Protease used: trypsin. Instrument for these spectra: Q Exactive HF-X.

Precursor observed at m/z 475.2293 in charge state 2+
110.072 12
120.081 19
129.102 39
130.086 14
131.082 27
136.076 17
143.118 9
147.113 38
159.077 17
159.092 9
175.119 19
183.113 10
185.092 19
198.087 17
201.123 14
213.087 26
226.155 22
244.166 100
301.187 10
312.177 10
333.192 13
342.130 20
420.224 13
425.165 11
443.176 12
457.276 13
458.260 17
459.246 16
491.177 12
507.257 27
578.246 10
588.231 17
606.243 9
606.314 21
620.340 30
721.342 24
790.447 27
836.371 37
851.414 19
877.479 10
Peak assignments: 836.371 y6; 721.342 y5; 606.314 y4; 175.119 y1; 120.081 F immonium; 459.246 y3; 201.123 a2; 110.072 H immonium; 312.177 y2
Peptide call: LDDFFHR
Chance of being right: 99%
Other possibilities: -
PTMs: none | Formula: C44H60N12O12 | Theoretical neutral mass: 948.4454 Da | Mass error: -1.4 ppm | Share of listed intensity explained: 21% | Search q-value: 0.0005 | Measured neutral mass: 948.444 Da | Order not fixed by the main ion series: none